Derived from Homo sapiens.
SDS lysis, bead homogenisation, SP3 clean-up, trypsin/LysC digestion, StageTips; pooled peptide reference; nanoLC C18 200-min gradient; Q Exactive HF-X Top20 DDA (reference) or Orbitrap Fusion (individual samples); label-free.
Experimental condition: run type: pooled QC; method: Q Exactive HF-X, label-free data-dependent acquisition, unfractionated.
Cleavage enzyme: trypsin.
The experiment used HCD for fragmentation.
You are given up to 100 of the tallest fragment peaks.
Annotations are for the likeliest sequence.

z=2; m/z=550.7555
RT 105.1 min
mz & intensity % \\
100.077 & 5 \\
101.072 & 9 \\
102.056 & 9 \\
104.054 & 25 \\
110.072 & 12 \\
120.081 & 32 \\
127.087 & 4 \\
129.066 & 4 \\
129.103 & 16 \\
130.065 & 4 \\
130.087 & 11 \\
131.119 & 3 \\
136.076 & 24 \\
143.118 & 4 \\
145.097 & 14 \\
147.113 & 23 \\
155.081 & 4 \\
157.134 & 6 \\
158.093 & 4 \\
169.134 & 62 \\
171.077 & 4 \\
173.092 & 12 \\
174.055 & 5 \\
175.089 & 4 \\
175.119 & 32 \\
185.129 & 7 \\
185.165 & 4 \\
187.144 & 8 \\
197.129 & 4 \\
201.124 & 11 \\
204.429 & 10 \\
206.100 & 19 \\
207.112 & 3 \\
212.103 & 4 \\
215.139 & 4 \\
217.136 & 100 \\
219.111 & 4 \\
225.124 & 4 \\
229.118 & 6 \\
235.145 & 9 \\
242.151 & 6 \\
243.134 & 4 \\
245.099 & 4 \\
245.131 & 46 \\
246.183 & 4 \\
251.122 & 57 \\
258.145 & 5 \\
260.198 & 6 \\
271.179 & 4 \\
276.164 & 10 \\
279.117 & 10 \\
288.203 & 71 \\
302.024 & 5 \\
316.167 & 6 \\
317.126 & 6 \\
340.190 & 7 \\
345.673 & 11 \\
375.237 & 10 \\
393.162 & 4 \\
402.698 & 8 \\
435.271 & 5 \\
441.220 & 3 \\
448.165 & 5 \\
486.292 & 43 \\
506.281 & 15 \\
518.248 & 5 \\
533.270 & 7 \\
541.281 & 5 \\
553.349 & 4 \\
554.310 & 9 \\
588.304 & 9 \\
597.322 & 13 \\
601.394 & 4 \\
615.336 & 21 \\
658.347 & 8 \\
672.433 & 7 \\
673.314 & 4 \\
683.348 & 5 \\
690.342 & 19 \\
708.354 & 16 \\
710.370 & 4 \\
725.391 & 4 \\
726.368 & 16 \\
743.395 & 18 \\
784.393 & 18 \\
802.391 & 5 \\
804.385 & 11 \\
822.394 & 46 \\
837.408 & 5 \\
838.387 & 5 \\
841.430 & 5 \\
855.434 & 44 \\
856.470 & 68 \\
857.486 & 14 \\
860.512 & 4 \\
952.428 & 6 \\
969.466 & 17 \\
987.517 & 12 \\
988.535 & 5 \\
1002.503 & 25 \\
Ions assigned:
  175.119 y1
  276.164 y2
  375.237 y3
  708.354 y5
  822.394 y6
  969.466 y7
  279.117 b2
  393.162 b3
  158.093 y1-NH3
  690.342 y5-H2O
  345.673 y5-H2O(2+)
  804.385 y6-H2O
  402.698 y6-H2O(2+)
  952.428 y7-NH3
  251.122 a2
  448.165 int NWM(ox)
  104.054 immonium M
  120.081 immonium F
Peptide candidates:
  MFNWM(ox)VTR 0.95
Modifications: oxidation on M5
Explained intensity: 24%
Bonds covered: 6 of 7